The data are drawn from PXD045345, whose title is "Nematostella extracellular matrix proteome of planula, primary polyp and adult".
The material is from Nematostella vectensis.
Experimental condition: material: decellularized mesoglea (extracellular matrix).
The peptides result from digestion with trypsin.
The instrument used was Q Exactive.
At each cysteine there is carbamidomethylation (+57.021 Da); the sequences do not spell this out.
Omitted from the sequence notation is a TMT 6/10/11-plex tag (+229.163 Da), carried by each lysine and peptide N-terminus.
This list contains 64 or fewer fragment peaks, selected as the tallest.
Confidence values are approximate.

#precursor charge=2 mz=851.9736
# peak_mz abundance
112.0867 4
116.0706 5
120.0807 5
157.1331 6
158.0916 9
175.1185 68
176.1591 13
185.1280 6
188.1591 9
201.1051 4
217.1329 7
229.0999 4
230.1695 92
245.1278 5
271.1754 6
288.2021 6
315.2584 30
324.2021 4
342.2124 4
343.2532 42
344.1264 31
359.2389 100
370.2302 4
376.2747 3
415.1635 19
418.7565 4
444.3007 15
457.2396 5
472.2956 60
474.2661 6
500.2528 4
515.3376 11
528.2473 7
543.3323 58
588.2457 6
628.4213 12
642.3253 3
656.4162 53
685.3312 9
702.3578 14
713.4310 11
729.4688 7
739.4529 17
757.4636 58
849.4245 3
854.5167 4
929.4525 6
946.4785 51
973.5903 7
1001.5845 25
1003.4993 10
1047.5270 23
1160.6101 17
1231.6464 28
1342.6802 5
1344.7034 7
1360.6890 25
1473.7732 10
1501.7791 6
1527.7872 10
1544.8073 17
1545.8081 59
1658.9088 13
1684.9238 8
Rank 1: LEALTPFPMDAIR, high
Elemental formula: C75[13C]4H128N17[15N]O21S | Theoretical neutral mass: 1701.9327 Da | Precursor error: -0.0 ppm | Matched intensity: 84% | Bond coverage: 11 of 12 | Taxon: Nematostella vectensis | Neutral mass: 1701.933 Da
Peaks accounted for:
112.09,R-NH3 immonium
120.08,F immonium
157.13,internal AL-CO
158.09,y(1)-NH3
175.12,y(1)
185.13,internal AL
201.11,internal PM-CO
217.13,internal PF-CO
229.10,internal PM
230.17,tag ion
245.13,internal PF
271.18,y(2)-NH3
288.20,y(2)
315.26,a(1)
342.21,y(3)-NH3
343.25,b(1)
344.13,internal PMD
359.24,y(3)
415.16,internal PMDA
444.30,a(2)
457.24,y(4)-NH3
472.30,b(2)
474.27,y(4)
515.34,a(3)
528.25,internal PMDAI
543.33,b(3)
588.25,internal PFPMD
628.42,a(4)
656.42,b(4)
685.33,y(6)-NH3
702.36,y(6)
729.47,a(5)
739.45,b(5)-H2O
757.46,b(5)
849.42,y(7)
854.52,b(6)
929.45,y(8)-NH3
946.48,y(8)
973.59,a(7)
1001.58,b(7)
1047.53,y(9)
1160.61,y(10)
1231.65,y(11)
1342.68,y(12)-H2O
1344.70,b(10)
1360.69,y(12)